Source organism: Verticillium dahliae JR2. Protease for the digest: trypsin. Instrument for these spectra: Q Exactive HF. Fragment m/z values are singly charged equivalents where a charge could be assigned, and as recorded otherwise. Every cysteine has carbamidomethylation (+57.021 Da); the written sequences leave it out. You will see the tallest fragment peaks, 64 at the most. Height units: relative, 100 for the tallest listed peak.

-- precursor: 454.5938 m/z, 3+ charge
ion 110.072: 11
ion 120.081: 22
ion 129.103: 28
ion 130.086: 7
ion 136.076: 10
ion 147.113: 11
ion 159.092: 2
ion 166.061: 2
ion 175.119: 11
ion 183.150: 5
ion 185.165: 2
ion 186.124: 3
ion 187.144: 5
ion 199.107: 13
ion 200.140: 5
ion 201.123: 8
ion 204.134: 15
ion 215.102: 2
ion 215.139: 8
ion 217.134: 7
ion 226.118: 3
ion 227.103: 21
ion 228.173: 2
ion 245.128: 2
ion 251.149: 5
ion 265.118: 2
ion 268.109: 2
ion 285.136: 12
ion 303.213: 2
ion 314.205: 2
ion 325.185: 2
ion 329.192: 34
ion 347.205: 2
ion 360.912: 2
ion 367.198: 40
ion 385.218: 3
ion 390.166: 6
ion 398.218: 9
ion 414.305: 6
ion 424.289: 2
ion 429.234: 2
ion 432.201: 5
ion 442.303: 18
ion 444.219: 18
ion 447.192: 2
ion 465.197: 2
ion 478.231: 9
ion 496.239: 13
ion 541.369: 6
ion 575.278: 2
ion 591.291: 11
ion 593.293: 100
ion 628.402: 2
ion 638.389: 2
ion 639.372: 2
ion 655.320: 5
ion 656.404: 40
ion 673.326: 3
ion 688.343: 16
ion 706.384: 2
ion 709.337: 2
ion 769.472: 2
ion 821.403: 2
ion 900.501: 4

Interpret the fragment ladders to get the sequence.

The precursor has m/z 454.5938 and charge 3+, which gives a neutral mass of 1360.760 Da.

y ladder (C-terminus first), start = water + proton (19.018):
y1 147.113: +128.095 = K
y2 204.134: +57.021 = G
y3 367.198: +163.064 = Y
y4 496.239: +129.041 = E
y5 593.293: +97.054 = P
y6 706.384: +113.091 = L/I
y7 821.403: +115.019 = D
From the last y ion to the whole peptide (MH+): 540.36 = a gap, left open

b series, N-terminal residue first, counted from a proton (1.007):
b2 228.173: +227.166 = a gap consistent with K + V
b4 442.303: +214.130 = a gap consistent with L/I + T
b5 541.369: +99.066 = V
b6 656.404: +115.035 = D
b7 769.472: +113.068 = L/I

Result: [227.166 Da][214.130 Da]VDLPEYGK, incomplete where a mass is shown. Mass does not tell L from I, so L stands for either.

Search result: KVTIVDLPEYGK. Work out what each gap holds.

227.166 Da is KV, whose residues add up to 227.163.
214.130 Da is TI, whose residues add up to 214.132.
The whole peptide comes to 1360.760 Da, against 1360.760 measured.

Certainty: confident
Fragment assignments:
* 129.103 = y1-H2O
* 130.086 = y1-NH3
* 136.076 = immonium Y
* 147.113 = y1
* 186.124 = y2-H2O
* 187.144 = internal TI-CO
* 199.107 = internal PE-CO
* 201.123 = internal VT
* 204.134 = y2
* 215.102 = internal VD
* 215.139 = internal TI
* 227.103 = internal PE
* 228.173 = b2
* 314.205 = internal VTI
* 367.198 = y3
* 390.166 = internal PEY
* 414.305 = a4
* 424.289 = b4-H2O
* 429.234 = internal TIVD
* 442.303 = b4
* 478.231 = y4-H2O
* 496.239 = y4
* 541.369 = b5
* 575.278 = y5-H2O
* 593.293 = y5
* 628.402 = a6
* 638.389 = b6-H2O
* 639.372 = b6-NH3
* 656.404 = b6
* 706.384 = y6
* 769.472 = b7
* 821.403 = y7